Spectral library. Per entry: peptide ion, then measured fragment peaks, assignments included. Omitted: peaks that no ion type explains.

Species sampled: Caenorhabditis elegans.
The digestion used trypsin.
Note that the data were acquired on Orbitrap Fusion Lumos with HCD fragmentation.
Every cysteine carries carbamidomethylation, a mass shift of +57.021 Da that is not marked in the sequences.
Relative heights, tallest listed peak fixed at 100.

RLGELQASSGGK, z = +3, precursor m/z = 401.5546
(129.103,15%) = y1-H2O,
(130.087,9%) = y1-NH3,
(147.114,11%) = y1,
(204.136,9%) = y2,
(261.157,20%) = y3,
(270.195,4%) = b2,
(308.660,4%) = y7-H2O^2,
(327.217,8%) = b3,
(348.190,23%) = y4,
(428.265,22%) = a4,
(435.223,30%) = y5,
(456.261,100%) = b4,
(488.255,5%) = y6-H2O,
(506.262,40%) = y6,
(541.350,12%) = a5,
(569.346,30%) = b5,
(617.295,23%) = y7-NH3,
(669.408,5%) = a6,
(697.400,6%) = b6
Estimated probability: 99%

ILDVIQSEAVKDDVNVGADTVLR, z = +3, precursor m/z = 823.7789
(175.120,18%) = y1,
(199.181,45%) = a2,
(227.176,30%) = b2,
(229.120,10%) = internal LD,
(242.151,15%) = internal IQ,
(288.120,12%) = internal SEA,
(316.152,22%) = internal DTV,
(328.188,29%) = internal LDV,
(342.204,68%) = b3,
(413.280,23%) = a4,
(429.238,9%) = internal DTVL,
(441.275,24%) = b4,
(488.324,31%) = y4,
(701.372,14%) = y13^2,
(731.409,100%) = y7,
(830.480,32%) = y8,
(850.937,10%) = y16^2,
(894.462,14%) = y17^2,
(894.968,24%) = y17^2 iso1,
(944.518,44%) = y9,
(949.984,25%) = y18-NH3^2,
(958.491,19%) = y18^2,
(1015.042,27%) = y19^2,
(1015.535,44%) = y19^2 iso1,
(1043.579,18%) = y10,
(1113.571,10%) = y21-NH3^2,
(1122.090,23%) = y21^2,
(1122.584,39%) = y21^2 iso1,
(1158.623,15%) = y11,
(1273.646,43%) = y12,
(1401.732,36%) = y13,
(1500.821,12%) = y14
Estimated probability: 99%

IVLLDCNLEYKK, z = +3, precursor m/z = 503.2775
(129.103,16%) = y1-H2O,
(136.076,16%) = immonium Y,
(147.113,27%) = y1,
(185.165,100%) = a2,
(213.160,49%) = b2,
(275.208,18%) = y2,
(342.203,11%) = internal LLD,
(438.272,15%) = y3,
(535.256,22%) = y8^2,
(567.315,10%) = y4,
(591.797,45%) = y9^2,
(648.339,49%) = y10^2,
(697.874,21%) = y11^2,
(794.445,12%) = y6,
(954.478,39%) = y7,
(1069.503,95%) = y8,
(1182.585,22%) = y9
Estimated probability: 99%

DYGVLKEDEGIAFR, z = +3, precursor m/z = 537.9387
(129.103,20%) = internal GV-CO,
(136.076,9%) = immonium Y,
(157.098,3%) = internal GV,
(175.120,6%) = y1,
(242.187,10%) = internal LK,
(251.104,100%) = a2,
(270.183,2%) = internal GVL,
(279.099,14%) = b2,
(305.164,2%) = y2-NH3,
(318.110,1%) = b3-H2O,
(322.189,5%) = y2,
(336.121,14%) = b3,
(371.232,2%) = internal LKE,
(373.174,1%) = internal KED,
(376.200,2%) = y3-NH3,
(393.227,27%) = y3,
(407.194,2%) = a4,
(435.192,3%) = b4,
(486.258,2%) = internal LKED,
(506.310,5%) = y4,
(523.765,2%) = y9-H2O^2,
(524.266,4%) = y9-NH3^2,
(532.775,24%) = y9^2,
(563.333,23%) = y5,
(580.313,2%) = y10-H2O^2,
(589.317,20%) = y10^2,
(638.849,2%) = y11^2,
(658.357,5%) = b6-H2O,
(667.362,41%) = y12^2,
(674.365,3%) = y6-H2O,
(692.375,15%) = y6,
(807.403,21%) = y7,
(918.436,7%) = y8-H2O,
(920.433,3%) = b8,
(936.445,48%) = y8,
(1064.540,19%) = y9,
(1106.498,4%) = b10,
(1177.620,7%) = y10
Estimated probability: 99%

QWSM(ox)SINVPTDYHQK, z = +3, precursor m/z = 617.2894
(129.103,8%) = y1-H2O,
(136.076,15%) = immonium Y,
(147.113,12%) = y1,
(258.147,8%) = y2-NH3,
(275.172,8%) = y2,
(412.232,10%) = y3,
(444.717,34%) = y7^2,
(575.293,12%) = y4,
(636.247,9%) = b5,
(690.328,13%) = y5,
(742.323,13%) = internal PTDYHQ,
(791.379,16%) = y6,
(845.369,23%) = b7-H2O,
(863.385,13%) = b7,
(888.428,100%) = y7,
(945.434,10%) = b8-NH3
Estimated probability: 99%